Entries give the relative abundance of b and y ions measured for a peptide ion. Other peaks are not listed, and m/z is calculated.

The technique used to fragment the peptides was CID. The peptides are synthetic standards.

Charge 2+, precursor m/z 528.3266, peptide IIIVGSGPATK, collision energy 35
pk 227.175 39 <b2>
pk 248.160 2 <y2>
pk 340.259 32 <b3>
pk 415.243 25 <y9^2+>
pk 416.250 10 <y4>
pk 439.328 33 <b4>
pk 471.785 5 <y10^2+>
pk 473.272 17 <y5>
pk 496.349 15 <b5>
pk 560.304 15 <y6>
pk 583.381 8 <b6>
pk 617.325 86 <y7>
pk 640.403 5 <b7>
pk 716.394 54 <y8>
pk 808.493 3 <b9>
pk 829.478 100 <y9>
pk 909.540 4 <b10>
pk 942.562 1 <y10>

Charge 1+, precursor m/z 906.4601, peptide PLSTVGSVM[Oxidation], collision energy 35
pk 265.122 3 <y2>
pk 298.176 18 <b3>
pk 352.154 3 <y3>
pk 399.224 15 <b4>
pk 409.175 18 <y4>
pk 498.292 61 <b5>
pk 508.244 42 <y5>
pk 555.314 27 <b6>
pk 609.291 30 <y6>
pk 642.346 33 <b7>
pk 696.323 42 <y7>
pk 741.414 100 <b8>
pk 809.407 3 <y8>

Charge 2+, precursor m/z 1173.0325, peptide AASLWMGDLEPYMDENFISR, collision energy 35
pk 375.235 1 <y3>
pk 522.303 2 <y4>
pk 529.277 2 <b5>
pk 636.346 3 <y5>
pk 660.317 4 <b6>
pk 757.353 1 <y12^2+>
pk 765.389 4 <y6>
pk 814.867 3 <y13^2+>
pk 832.366 3 <b8>
pk 880.416 9 <y7>
pk 945.450 8 <b9>
pk 1001.937 9 <y16^2+>
pk 1011.456 6 <y8>
pk 1058.479 4 <y17^2+>
pk 1074.492 28 <b10>
pk 1101.995 2 <y18^2+>
pk 1271.573 100 <y10>
pk 1334.609 3 <b12>
pk 1400.615 26 <y11>
pk 1465.649 3 <b13>
pk 1513.699 6 <y12>
pk 1580.676 1 <b14>
pk 1628.726 3 <y13>
pk 1685.748 14 <y14>
pk 1816.788 6 <y15>

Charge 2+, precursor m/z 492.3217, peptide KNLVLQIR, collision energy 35
pk 175.119 5 <y1>
pk 228.152 13 <b4^2+>
pk 243.145 7 <b2>
pk 288.203 5 <y2>
pk 356.229 4 <b3>
pk 371.253 1 <y6^2+>
pk 405.266 4 <b7^2+>
pk 416.262 12 <y3>
pk 428.274 4 <y7^2+>
pk 455.298 9 <b4>
pk 529.346 46 <y4>
pk 568.382 9 <b5>
pk 628.414 39 <y5>
pk 696.440 3 <b6>
pk 741.498 41 <y6>
pk 809.524 5 <b7>
pk 855.541 100 <y7>

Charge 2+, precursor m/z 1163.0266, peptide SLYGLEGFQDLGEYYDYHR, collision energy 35
pk 364.187 1 <b3>
pk 421.208 2 <b4>
pk 475.241 34 <y3>
pk 534.292 3 <b5>
pk 590.268 19 <y4>
pk 608.275 2 <y9^2+>
pk 663.335 7 <b6>
pk 720.356 5 <b7>
pk 753.331 38 <y5>
pk 831.863 3 <y13^2+>
pk 867.425 9 <b8>
pk 916.395 63 <y6>
pk 952.926 5 <y15^2+>
pk 981.437 46 <y16^2+>
pk 995.483 11 <b9>
pk 1045.437 24 <y7>
pk 1062.969 61 <y17^2+>
pk 1075.971 2 <b18^2+>
pk 1102.459 100 <y8>
pk 1110.510 36 <b10>
pk 1119.510 15 <y18^2+>
pk 1215.543 79 <y9>
pk 1223.594 8 <b11>
pk 1280.616 3 <b12>
pk 1330.570 53 <y10>
pk 1409.658 14 <b13>
pk 1458.628 43 <y11>
pk 1572.722 7 <b14>
pk 1605.697 16 <y12>
pk 1662.718 75 <y13>
pk 1735.785 5 <b15>
pk 1791.761 26 <y14>
pk 1850.812 16 <b16>
pk 1904.845 2 <y15>
pk 1961.866 3 <y16>

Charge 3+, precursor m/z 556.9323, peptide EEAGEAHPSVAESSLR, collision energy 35
pk 175.119 3 <y1>
pk 231.637 1 <y4^2+>
pk 259.092 4 <b2>
pk 288.203 5 <y2>
pk 296.158 3 <y5^2+>
pk 331.677 19 <y6^2+>
pk 375.235 17 <y3>
pk 381.211 5 <y7^2+>
pk 462.267 56 <y4>
pk 473.254 20 <y9^2+>
pk 504.225 2 <b10^2+>
pk 516.194 1 <b5>
pk 541.783 15 <y10^2+>
pk 577.302 100 <y11^2+>
pk 587.231 1 <b6>
pk 591.310 54 <y5>
pk 604.265 2 <b12^2+>
pk 641.823 28 <y12^2+>
pk 662.347 48 <y6>
pk 670.334 63 <y13^2+>
pk 691.297 1 <b14^2+>
pk 705.852 72 <y14^2+>
pk 724.290 3 <b7>
pk 761.415 6 <y7>
pk 945.500 8 <y9>

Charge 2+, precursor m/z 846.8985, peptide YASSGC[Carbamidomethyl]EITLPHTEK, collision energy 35
pk 322.140 1 <b3>
pk 377.203 6 <y3>
pk 466.193 2 <b5>
pk 514.262 4 <y4>
pk 611.315 100 <y5>
pk 614.306 1 <y10^2+>
pk 642.816 2 <y11^2+>
pk 686.332 7 <y12^2+>
pk 709.324 1 <b13^2+>
pk 724.399 18 <y6>
pk 729.848 26 <y13^2+>
pk 755.266 4 <b7>
pk 765.367 5 <y14^2+>
pk 773.846 2 <b14^2+>
pk 825.446 37 <y7>
pk 868.351 7 <b8>
pk 938.531 12 <y8>
pk 969.398 6 <b9>
pk 1067.573 9 <y9>
pk 1082.482 22 <b10>
pk 1227.604 4 <y10>
pk 1284.625 6 <y11>
pk 1316.594 4 <b12>
pk 1371.657 3 <y12>
pk 1417.642 2 <b13>
pk 1458.689 3 <y13>
pk 1546.684 2 <b14>

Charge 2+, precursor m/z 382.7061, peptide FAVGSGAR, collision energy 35
pk 219.113 59 <b2>
pk 273.653 19 <y6^2+>
pk 303.178 6 <y3>
pk 318.181 22 <b3>
pk 375.203 4 <b4>
pk 390.210 7 <y4>
pk 447.231 58 <y5>
pk 462.235 3 <b5>
pk 546.299 100 <y6>
pk 617.337 5 <y7>

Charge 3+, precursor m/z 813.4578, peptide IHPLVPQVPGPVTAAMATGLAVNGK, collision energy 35
pk 251.150 4 <b2>
pk 301.187 4 <y6^2+>
pk 318.177 16 <y3>
pk 393.237 1 <b7^2+>
pk 417.246 25 <y4>
pk 442.771 6 <b8^2+>
pk 461.287 3 <b4>
pk 481.260 1 <y10^2+>
pk 488.283 28 <y5>
pk 491.298 2 <b9^2+>
pk 519.808 2 <b10^2+>
pk 560.355 32 <b5>
pk 568.335 2 <b11^2+>
pk 601.367 22 <y6>
pk 602.821 11 <y13^2+>
pk 617.869 9 <b12^2+>
pk 657.408 2 <b6>
pk 658.388 83 <y7>
pk 668.393 11 <b13^2+>
pk 700.882 5 <y15^2+>
pk 703.911 27 <b14^2+>
pk 729.393 3 <y16^2+>
pk 739.430 100 <b15^2+>
pk 759.436 54 <y8>
pk 777.919 98 <y17^2+>
pk 785.467 13 <b7>
pk 804.950 28 <b16^2+>
pk 827.453 7 <y18^2+>
pk 830.473 36 <y9>
pk 840.469 63 <b17^2+>
pk 884.535 62 <b8>
pk 890.993 93 <b18^2+>
pk 919.503 30 <b19^2+>
pk 940.009 51 <y20^2+>
pk 961.514 34 <y10>
pk 976.045 52 <b20^2+>
pk 981.588 3 <b9>
pk 989.543 2 <y21^2+>
pk 1011.564 75 <b21^2+>
pk 1032.551 21 <y11>
pk 1038.609 5 <b10>
pk 1046.085 1 <y22^2+>
pk 1061.098 72 <b22^2+>
pk 1094.612 10 <y23^2+>
pk 1103.588 9 <y12>
pk 1118.120 26 <b23^2+>
pk 1146.630 5 <b24^2+>
pk 1163.141 1 <y24^2+>
pk 1204.635 7 <y13>
pk 1234.731 3 <b12>
pk 1335.778 1 <b13>
pk 1400.757 2 <y15>
pk 1406.815 2 <b14>
pk 1457.778 2 <y16>
pk 1477.853 1 <b15>
pk 1554.831 5 <y17>

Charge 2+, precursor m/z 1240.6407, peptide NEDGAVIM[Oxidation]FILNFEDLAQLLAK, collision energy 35
pk 416.141 2 <b4>
pk 444.318 7 <y4>
pk 487.178 3 <b5>
pk 572.377 14 <y5>
pk 586.247 7 <b6>
pk 631.343 3 <y11^2+>
pk 643.414 13 <y6>
pk 687.885 4 <y12^2+>
pk 699.331 7 <b7>
pk 744.427 3 <y13^2+>
pk 756.498 12 <y7>
pk 817.961 4 <y14^2+>
pk 846.366 8 <b8>
pk 871.525 20 <y8>
pk 891.479 7 <y15^2+>
pk 948.021 8 <y16^2+>
pk 993.435 13 <b9>
pk 997.555 5 <y17^2+>
pk 1000.567 34 <y9>
pk 1033.074 6 <y18^2+>
pk 1061.584 12 <y19^2+>
pk 1106.519 31 <b10>
pk 1119.098 2 <y20^2+>
pk 1147.636 58 <y10>
pk 1183.619 6 <y21^2+>
pk 1219.603 30 <b11>
pk 1261.679 85 <y11>
pk 1333.646 15 <b12>
pk 1374.763 100 <y12>
pk 1480.714 11 <b13>
pk 1487.847 41 <y13>
pk 1609.757 11 <b14>
pk 1634.915 54 <y14>
pk 1724.784 9 <b15>
pk 1781.951 55 <y15>
pk 1837.868 9 <b16>
pk 1895.035 44 <y16>
pk 1908.905 9 <b17>
pk 1994.103 8 <y17>

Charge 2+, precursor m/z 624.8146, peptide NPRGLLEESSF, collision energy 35
pk 212.103 2 <b2>
pk 253.118 40 <y2>
pk 326.200 2 <b6^2+>
pk 340.150 19 <y3>
pk 368.204 11 <b3>
pk 390.722 6 <b7^2+>
pk 425.226 6 <b4>
pk 455.243 18 <b8^2+>
pk 469.193 29 <y4>
pk 498.759 28 <b9^2+>
pk 519.267 17 <y9^2+>
pk 538.310 39 <b5>
pk 542.275 100 <b10^2+>
pk 567.793 33 <y10^2+>
pk 598.235 56 <y5>
pk 651.394 79 <b6>
pk 711.320 21 <y6>
pk 780.436 76 <b7>
pk 824.404 3 <y7>
pk 881.425 9 <y8>
pk 909.479 79 <b8>
pk 996.511 63 <b9>
pk 1037.526 2 <y9>
pk 1083.543 20 <b10>

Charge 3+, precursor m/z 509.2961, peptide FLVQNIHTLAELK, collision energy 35
pk 260.197 2 <y2>
pk 261.160 10 <b2>
pk 360.228 1 <b3>
pk 406.237 1 <y7^2+>
pk 460.277 2 <y4>
pk 462.779 1 <y8^2+>
pk 488.287 1 <b4>
pk 519.801 2 <y9^2+>
pk 583.830 11 <y10^2+>
pk 633.364 100 <y11^2+>
pk 689.906 10 <y12^2+>

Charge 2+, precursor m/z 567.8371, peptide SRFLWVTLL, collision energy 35
pk 245.186 9 <y2>
pk 346.234 14 <y3>
pk 445.302 21 <y4>
pk 502.290 100 <b8^2+>
pk 504.293 9 <b4>
pk 631.381 8 <y5>
pk 690.372 17 <b5>
pk 789.441 37 <b6>
pk 890.488 21 <b7>
pk 891.534 9 <y7>
pk 1003.572 9 <b8>

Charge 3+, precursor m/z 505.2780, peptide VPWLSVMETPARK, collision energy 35
pk 197.128 6 <b2>
pk 236.156 6 <y4^2+>
pk 286.679 16 <y5^2+>
pk 374.251 6 <y3>
pk 466.255 25 <y8^2+>
pk 471.304 22 <y4>
pk 496.292 16 <b4>
pk 509.771 6 <y9^2+>
pk 566.313 19 <y10^2+>
pk 572.352 9 <y5>
pk 659.353 100 <y11^2+>
pk 682.392 6 <b6>
pk 684.361 19 <b12^2+>
pk 701.394 3 <y6>
pk 707.879 53 <y12^2+>
pk 942.475 9 <b8>